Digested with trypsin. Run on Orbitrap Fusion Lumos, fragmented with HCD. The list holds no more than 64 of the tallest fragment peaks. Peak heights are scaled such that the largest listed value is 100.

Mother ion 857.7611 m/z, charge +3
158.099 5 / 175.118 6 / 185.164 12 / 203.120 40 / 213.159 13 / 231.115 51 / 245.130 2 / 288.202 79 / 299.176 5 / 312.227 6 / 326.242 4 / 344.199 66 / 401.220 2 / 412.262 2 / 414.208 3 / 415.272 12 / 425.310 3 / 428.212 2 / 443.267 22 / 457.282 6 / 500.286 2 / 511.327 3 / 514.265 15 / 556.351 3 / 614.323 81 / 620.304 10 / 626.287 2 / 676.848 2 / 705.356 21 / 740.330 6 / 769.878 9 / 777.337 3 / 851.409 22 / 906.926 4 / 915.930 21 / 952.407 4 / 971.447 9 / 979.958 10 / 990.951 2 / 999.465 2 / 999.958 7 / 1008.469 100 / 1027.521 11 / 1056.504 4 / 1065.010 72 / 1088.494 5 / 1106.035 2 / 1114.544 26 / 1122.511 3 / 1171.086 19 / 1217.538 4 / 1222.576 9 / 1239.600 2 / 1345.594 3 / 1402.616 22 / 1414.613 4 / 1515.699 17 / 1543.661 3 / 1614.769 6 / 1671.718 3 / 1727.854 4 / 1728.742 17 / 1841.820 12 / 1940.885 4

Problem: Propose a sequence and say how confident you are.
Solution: MVLVLGQEYEGLPDAARDPNDLR
ID confidence: very strong

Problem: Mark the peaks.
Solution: 175.118 y1; 185.164 int VL-CO; 203.120 a2; 213.159 int VL; 231.115 b2; 288.202 y2; 312.227 int VLV; 326.242 int LVL; 344.199 b3; 414.208 int DAAR; 415.272 a4; 425.310 int VLVL; 428.212 int LGQE; 443.267 b4; 514.265 y9++; 556.351 b5; 614.323 y5; 620.304 y11++; 626.287 int PDAARD; 676.848 y12++; 705.356 y13++; 769.878 y14++; 851.409 y15++; 906.926 y16-H2O++; 915.930 y16++; 971.447 y17-NH3++; 979.958 y17++; 999.465 y18-H2O++; 999.958 y18-NH3++; 1008.469 y18++; 1027.521 y9; 1056.504 y19-NH3++; 1065.010 y19++; 1106.035 y20-NH3++; 1114.544 y20++; 1171.086 y21++; 1222.576 y11-NH3; 1239.600 y11; 1940.885 y17-H2O

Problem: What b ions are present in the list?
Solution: b2, b3, b4 and b5.

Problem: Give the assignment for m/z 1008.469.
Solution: m/z 1008.469 is due to y18++, that is, the last 18 residues (GQEYEGLPDAARDPNDLR), charge 2+.

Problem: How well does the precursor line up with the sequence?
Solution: m/z calculated: 857.7672. Resulting error: -7.2 ppm.

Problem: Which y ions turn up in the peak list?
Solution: y1, y2, y5, y9, y11, y12, y13, y14, y15, y16, y17, y18, y19, y20 and y21.